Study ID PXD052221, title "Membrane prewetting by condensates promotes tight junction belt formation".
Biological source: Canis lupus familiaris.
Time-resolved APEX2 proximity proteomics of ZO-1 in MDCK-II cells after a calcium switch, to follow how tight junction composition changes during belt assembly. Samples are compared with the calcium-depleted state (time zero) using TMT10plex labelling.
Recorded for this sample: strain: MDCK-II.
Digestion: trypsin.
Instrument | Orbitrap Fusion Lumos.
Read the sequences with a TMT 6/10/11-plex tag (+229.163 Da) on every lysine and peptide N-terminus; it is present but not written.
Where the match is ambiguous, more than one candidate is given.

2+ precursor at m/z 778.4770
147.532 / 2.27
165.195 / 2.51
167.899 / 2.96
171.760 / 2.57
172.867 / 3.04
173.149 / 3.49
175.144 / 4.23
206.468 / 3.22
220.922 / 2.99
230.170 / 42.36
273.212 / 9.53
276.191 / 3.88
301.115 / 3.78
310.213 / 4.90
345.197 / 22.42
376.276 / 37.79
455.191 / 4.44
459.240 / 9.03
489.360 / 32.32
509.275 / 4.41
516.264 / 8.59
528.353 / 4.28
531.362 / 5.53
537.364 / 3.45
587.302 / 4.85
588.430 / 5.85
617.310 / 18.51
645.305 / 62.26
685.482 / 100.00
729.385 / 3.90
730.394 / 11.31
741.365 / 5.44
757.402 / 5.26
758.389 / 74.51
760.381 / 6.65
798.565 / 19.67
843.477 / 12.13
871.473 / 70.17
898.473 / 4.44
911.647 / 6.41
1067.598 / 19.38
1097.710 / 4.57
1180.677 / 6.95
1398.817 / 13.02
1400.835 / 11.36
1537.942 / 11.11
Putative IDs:
  DNGELLPVLK (prob. 99%)
PTMs: only the fixed ones
Elemental formula: C65[13C]8H124N14[15N]2O20
Calculated mass: 1554.9387 Da
Cleavages seen: 9 of 9
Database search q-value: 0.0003
Taxon: Canis lupus
Residues the ladder does not order: none
Peaks accounted for: cleaved tag 230.170 | int NGE 301.115 | int LPV 310.213 | b1 345.197 | y1 376.276 | b2 459.240 | y2 489.360 | b3 516.264 | y3 588.430 | a4 617.310 | b4 645.305 | y4 685.482 | a5 730.394 | b5-17 741.365 | b5 758.389 | y5 798.565 | a6 843.477 | b6 871.473 | y6 911.647 | b8 1067.598 | y8 1097.710 | b9 1180.677